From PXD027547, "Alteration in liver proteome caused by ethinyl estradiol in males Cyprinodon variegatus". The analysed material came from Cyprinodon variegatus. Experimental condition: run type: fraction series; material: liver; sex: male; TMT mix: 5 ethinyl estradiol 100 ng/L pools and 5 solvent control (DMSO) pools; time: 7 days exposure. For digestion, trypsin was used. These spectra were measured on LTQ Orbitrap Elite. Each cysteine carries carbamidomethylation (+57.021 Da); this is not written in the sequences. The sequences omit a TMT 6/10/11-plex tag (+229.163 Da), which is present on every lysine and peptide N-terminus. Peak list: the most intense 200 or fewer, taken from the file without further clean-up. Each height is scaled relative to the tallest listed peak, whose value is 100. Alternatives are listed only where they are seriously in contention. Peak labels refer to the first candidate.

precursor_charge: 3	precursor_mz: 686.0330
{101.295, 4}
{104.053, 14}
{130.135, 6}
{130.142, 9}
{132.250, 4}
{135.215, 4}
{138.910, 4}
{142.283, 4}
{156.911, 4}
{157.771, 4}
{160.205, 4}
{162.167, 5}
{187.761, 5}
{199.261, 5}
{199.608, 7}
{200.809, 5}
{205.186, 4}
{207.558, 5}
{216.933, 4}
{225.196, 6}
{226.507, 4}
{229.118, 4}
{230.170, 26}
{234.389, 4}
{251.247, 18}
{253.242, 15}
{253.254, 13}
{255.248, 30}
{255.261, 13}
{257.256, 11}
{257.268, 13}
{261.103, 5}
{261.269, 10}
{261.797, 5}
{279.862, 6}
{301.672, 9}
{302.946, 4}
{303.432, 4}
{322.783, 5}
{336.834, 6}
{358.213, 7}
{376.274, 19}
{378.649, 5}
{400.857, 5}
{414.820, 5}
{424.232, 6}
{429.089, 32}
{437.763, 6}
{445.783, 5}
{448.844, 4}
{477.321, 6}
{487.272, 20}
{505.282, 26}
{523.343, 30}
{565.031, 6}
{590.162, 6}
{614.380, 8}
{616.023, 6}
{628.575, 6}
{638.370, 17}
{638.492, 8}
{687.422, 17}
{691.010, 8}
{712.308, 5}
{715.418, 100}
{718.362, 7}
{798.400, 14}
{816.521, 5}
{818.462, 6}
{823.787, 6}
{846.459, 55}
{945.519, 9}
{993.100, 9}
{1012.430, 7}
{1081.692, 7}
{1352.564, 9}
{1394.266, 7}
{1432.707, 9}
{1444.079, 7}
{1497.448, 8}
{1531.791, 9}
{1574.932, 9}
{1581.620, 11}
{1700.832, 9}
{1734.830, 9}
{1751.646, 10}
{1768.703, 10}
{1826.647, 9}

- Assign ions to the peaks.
  376.27 = y(1) +K, 523.34 = y(2) +F, 638.37 = y(3) +D, 798.40 = y(4) +C, 505.28 = b(3) +STS, 715.42 = b(5) +PI, 846.46 = b(6) +M, 945.52 = b(7) +V, 487.27 = b(3)-H2O, 687.42 = a(5), 818.46 = a(6), 104.05 = immonium M, 230.17 = tag ion, 130.14 = reporter ion, 130.14 = reporter ion

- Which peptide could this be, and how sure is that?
  STSPIMVEALCDFK (prob. 99%)